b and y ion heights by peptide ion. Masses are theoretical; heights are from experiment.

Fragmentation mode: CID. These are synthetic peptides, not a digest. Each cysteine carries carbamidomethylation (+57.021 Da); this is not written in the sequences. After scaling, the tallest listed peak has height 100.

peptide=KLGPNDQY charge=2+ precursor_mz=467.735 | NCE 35
m=182.081;h=44 y1
m=198.634;h=2 b4²⁺
m=242.186;h=25 b2
m=299.208;h=11 b3
m=310.140;h=8 y2
m=313.169;h=1 b6²⁺
m=377.198;h=13 b7²⁺
m=396.261;h=3 b4
m=425.167;h=8 y3
m=510.303;h=13 b5
m=539.210;h=1 y4
m=625.330;h=22 b6
m=636.262;h=14 y5
m=693.284;h=35 y6
m=753.389;h=100 b7
m=806.368;h=2 y7

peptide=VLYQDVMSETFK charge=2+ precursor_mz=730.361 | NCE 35
m=213.160;h=3 b2
m=294.181;h=2 y2
m=371.676;h=1 y6²⁺
m=376.223;h=9 b3
m=395.229;h=7 y3
m=478.723;h=2 y8²⁺
m=504.282;h=11 b4
m=524.271;h=13 y4
m=542.753;h=3 y9²⁺
m=611.304;h=23 y5
m=619.309;h=9 b5
m=624.284;h=100 y10²⁺
m=680.826;h=9 y11²⁺
m=718.377;h=11 b6
m=742.344;h=36 y6
m=841.412;h=17 y7
m=849.417;h=14 b7
m=936.450;h=4 b8
m=956.439;h=38 y8
m=1065.492;h=3 b9
m=1084.498;h=34 y9
m=1166.540;h=3 b10
m=1247.561;h=38 y10
m=1313.608;h=4 b11

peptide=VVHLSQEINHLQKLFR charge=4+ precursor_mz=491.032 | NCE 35
m=175.119;h=1 y1
m=199.144;h=4 b2
m=218.139;h=2 y3²⁺
m=268.663;h=2 b5²⁺
m=322.187;h=5 y2
m=332.692;h=3 b6²⁺
m=336.203;h=7 b3
m=346.216;h=1 y5²⁺
m=352.542;h=2 y8³⁺
m=390.237;h=8 y9³⁺
m=397.214;h=6 b7²⁺
m=402.758;h=3 y6²⁺
m=433.251;h=5 y10³⁺
m=435.271;h=7 y3
m=449.287;h=4 b4
m=453.756;h=4 b8²⁺
m=466.921;h=2 b12³⁺
m=471.288;h=7 y7²⁺
m=475.937;h=5 y11³⁺
m=504.948;h=7 y12³⁺
m=510.777;h=1 b9²⁺
m=528.309;h=28 y8²⁺
m=536.319;h=5 b5
m=542.642;h=21 y13³⁺
m=547.314;h=2 b14³⁺
m=563.366;h=3 y4
m=579.307;h=2 b10²⁺
m=584.851;h=35 y9²⁺
m=588.329;h=100 y14³⁺
m=596.337;h=4 b15³⁺
m=621.351;h=16 y15³⁺
m=635.849;h=3 b11²⁺
m=649.372;h=26 y10²⁺
m=664.378;h=3 b6
m=691.425;h=3 y5
m=699.878;h=5 b12²⁺
m=713.402;h=3 y11²⁺
m=756.918;h=3 y12²⁺
m=763.926;h=2 b13²⁺
m=793.420;h=9 b7
m=804.509;h=2 y6
m=813.460;h=4 y13²⁺

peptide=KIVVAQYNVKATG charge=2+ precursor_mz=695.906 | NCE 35
m=242.186;h=2 b2
m=248.124;h=1 y3
m=341.255;h=16 b3
m=376.219;h=11 y4
m=376.701;h=5 y7²⁺
m=401.745;h=2 b7²⁺
m=440.323;h=18 b4
m=440.730;h=3 y8²⁺
m=458.766;h=2 b8²⁺
m=475.287;h=7 y5
m=476.248;h=4 y9²⁺
m=508.300;h=11 b9²⁺
m=511.360;h=18 b5
m=572.348;h=10 b10²⁺
m=575.317;h=3 y11²⁺
m=589.330;h=12 y6
m=607.866;h=99 b11²⁺
m=631.859;h=6 y12²⁺
m=639.419;h=30 b6
m=658.390;h=100 b12²⁺
m=752.394;h=15 y7
m=802.482;h=20 b7
m=880.452;h=10 y8
m=916.525;h=19 b8
m=951.489;h=40 y9
m=1015.594;h=76 b9
m=1050.558;h=27 y10
m=1143.688;h=23 b10
m=1149.626;h=29 y11
m=1262.710;h=15 y12

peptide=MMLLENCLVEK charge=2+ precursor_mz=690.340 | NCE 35
m=263.088;h=30 b2
m=276.155;h=20 y2
m=324.673;h=2 y5²⁺
m=375.224;h=28 y3
m=376.172;h=39 b3
m=381.694;h=4 y6²⁺
m=446.216;h=11 y7²⁺
m=488.308;h=17 y4
m=489.256;h=15 b4
m=502.758;h=7 y8²⁺
m=559.300;h=61 y9²⁺
m=618.299;h=30 b5
m=624.820;h=20 y10²⁺
m=648.339;h=41 y5
m=732.342;h=15 b6
m=762.381;h=57 y6
m=891.424;h=100 y7
m=892.373;h=35 b7
m=1004.508;h=74 y8
m=1005.457;h=39 b8
m=1104.525;h=43 b9
m=1117.592;h=65 y9
m=1233.568;h=28 b10
m=1248.633;h=7 y10

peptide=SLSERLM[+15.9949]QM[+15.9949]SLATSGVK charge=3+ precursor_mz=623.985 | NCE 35
m=201.123;h=4 b2
m=288.155;h=1 b3
m=303.203;h=1 y3
m=381.721;h=1 y8²⁺
m=390.235;h=4 y4
m=417.198;h=3 b4
m=455.239;h=3 y9²⁺
m=481.242;h=4 b8²⁺
m=491.282;h=7 y5
m=519.268;h=5 y10²⁺
m=554.760;h=12 b9²⁺
m=562.320;h=31 y6
m=573.299;h=4 b5
m=592.786;h=11 y11²⁺
m=598.276;h=15 b10²⁺
m=649.328;h=3 y12²⁺
m=654.818;h=15 b11²⁺
m=675.404;h=6 y7
m=686.383;h=4 b6
m=690.336;h=7 b12²⁺
m=727.379;h=5 y13²⁺
m=740.860;h=2 b13²⁺
m=762.436;h=8 y8
m=791.900;h=7 y14²⁺
m=812.887;h=2 b15²⁺
m=833.419;h=5 b7
m=835.416;h=100 y15²⁺
m=862.421;h=8 b16²⁺
m=891.958;h=1 y16²⁺
m=909.471;h=2 y9
m=961.477;h=2 b8
m=1037.530;h=2 y10

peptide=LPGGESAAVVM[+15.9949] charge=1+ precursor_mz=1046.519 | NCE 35
m=435.227;h=1 y4
m=454.230;h=5 b5
m=506.264;h=1 y5
m=541.262;h=5 b6
m=593.296;h=4 y6
m=612.299;h=8 b7
m=683.336;h=20 b8
m=779.360;h=1 y8
m=782.404;h=100 b9
m=836.382;h=14 y9
m=881.473;h=93 b10
m=933.435;h=8 y10

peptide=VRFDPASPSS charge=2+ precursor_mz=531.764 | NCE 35
m=193.082;h=2 y2
m=256.177;h=3 b2
m=290.135;h=69 y3
m=343.685;h=3 b6²⁺
m=377.167;h=17 y4
m=435.727;h=8 b8²⁺
m=448.204;h=2 y5
m=479.243;h=28 b9²⁺
m=482.230;h=2 y9²⁺
m=518.272;h=11 b4
m=545.257;h=7 y6
m=660.284;h=1 y7
m=686.362;h=18 b6
m=773.394;h=100 b7
m=807.352;h=2 y8

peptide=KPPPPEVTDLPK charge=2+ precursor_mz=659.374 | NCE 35
m=226.155;h=4 b2
m=244.166;h=3 y2
m=357.250;h=7 y3
m=449.748;h=2 y8²⁺
m=498.274;h=15 y9²⁺
m=546.800;h=25 y10²⁺
m=595.327;h=100 y11²⁺
m=898.488;h=2 y8
m=961.499;h=7 b9
m=995.541;h=10 y9
m=1074.583;h=6 b10
m=1092.594;h=20 y10
m=1189.646;h=1 y11